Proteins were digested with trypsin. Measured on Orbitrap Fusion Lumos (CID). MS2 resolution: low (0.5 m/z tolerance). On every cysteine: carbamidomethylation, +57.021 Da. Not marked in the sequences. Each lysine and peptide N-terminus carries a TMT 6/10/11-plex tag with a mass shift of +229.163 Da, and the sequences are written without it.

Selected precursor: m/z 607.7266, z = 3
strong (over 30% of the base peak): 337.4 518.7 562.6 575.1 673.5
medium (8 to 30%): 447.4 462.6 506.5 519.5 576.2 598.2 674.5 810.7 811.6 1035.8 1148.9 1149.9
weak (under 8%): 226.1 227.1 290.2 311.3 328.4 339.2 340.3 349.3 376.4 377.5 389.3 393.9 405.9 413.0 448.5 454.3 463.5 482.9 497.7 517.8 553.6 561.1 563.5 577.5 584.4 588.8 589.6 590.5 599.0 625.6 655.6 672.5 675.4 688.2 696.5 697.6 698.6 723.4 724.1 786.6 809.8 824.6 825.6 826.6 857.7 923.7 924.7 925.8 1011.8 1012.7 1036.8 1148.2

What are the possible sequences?
AGLILLPGALPEAK, firm

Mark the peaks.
[(673.5, "y4"), (575.1, "b10++"), (518.7, "b9++"), (337.4, "y4++"), (562.6, "y9++"), (810.7, "b6"), (506.5, "y8++"), (674.5, "y4 13C"), (1148.9, "b10"), (1035.8, "b9"), (447.4, "y2"), (1149.9, "b10 13C"), (811.6, "b6 13C"), (697.6, "b5"), (376.4, "y1"), (1036.8, "b9 13C"), (393.9, "y5++"), (786.6, "y5"), (482.9, "b8++"), (1011.8, "y8"), (448.5, "y2 13C"), (1012.7, "y8 13C"), (698.6, "b5 13C"), (377.5, "y1 13C")]

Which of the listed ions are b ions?
b5, b6, b8, b9 and b10.

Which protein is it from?
Uncharacterized protein (Synpcc7942_0130, Q31S07), residues 59 to 72.